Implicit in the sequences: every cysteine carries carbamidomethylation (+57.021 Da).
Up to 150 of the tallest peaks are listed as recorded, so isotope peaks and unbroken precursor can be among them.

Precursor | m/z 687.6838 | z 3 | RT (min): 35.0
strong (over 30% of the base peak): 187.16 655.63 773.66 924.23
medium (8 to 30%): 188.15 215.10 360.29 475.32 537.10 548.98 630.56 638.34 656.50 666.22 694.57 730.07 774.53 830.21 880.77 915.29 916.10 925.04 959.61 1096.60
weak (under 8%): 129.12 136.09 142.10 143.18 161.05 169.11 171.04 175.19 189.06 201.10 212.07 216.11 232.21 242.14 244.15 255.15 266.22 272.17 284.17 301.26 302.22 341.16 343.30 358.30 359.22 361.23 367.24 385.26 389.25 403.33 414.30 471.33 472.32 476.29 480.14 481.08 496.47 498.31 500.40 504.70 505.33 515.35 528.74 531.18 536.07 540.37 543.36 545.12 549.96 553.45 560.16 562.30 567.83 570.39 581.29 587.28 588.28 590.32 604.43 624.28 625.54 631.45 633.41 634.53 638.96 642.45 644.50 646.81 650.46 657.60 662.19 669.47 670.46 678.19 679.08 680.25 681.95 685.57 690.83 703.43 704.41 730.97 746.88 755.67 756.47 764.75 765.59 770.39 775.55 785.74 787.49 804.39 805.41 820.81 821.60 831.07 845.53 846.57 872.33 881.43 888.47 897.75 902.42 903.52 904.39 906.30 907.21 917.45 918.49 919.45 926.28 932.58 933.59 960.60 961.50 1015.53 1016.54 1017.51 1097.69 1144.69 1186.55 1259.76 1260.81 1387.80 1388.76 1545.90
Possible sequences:
#1 TISTLSAGAYHNAAIDDKGR, probability 99%
Modifications: none | Elemental formula: C87H141N27O31 | Precursor mass error: +0.4 ppm | Share of listed intensity explained: 50% | Bonds covered: 16 of 19 | From protein: Myosin H (TGME49_243250, A0A125YQD4) | Taxon: Toxoplasma gondii
Assignments:
175.19: y1
232.21: y2
360.29: y3
475.32: y4
590.32: y5
845.53: y8
959.61: y9
1096.60: y10
548.98: y10 2+
1259.76: y11
630.56: y11 2+
666.22: y12 2+
1387.80: y13
694.57: y13 2+
730.07: y14 2+
1545.90: y15
773.66: y15 2+
830.21: y16 2+
880.77: y17 2+
924.23: y18 2+
215.10: b2
302.22: b3
403.33: b4
187.16: a2
915.29: y18-H2O 2+ or b18 2+
136.09: imm. Y
361.23: y3 isotope
476.29: y4 isotope
846.57: y8 isotope
960.60: y9 isotope
1097.69: y10 isotope
1260.81: y11 isotope

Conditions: The sample was obtained from Toxoplasma gondii. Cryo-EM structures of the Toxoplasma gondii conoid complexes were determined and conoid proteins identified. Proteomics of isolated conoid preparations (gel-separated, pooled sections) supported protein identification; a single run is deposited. Isolated conoid preparation run on 12% Bis-Tris SDS-PAGE, lanes cut into three sections and pooled, in-gel trypsin digestion; 2 h gradient on C18 CSH nanocolumn, Orbitrap Eclipse OT-IT-HCD. Proteins were subjected to digestion with trypsin. Instrument | Orbitrap Eclipse. Fragment m/z values are accurate only to about 0.5.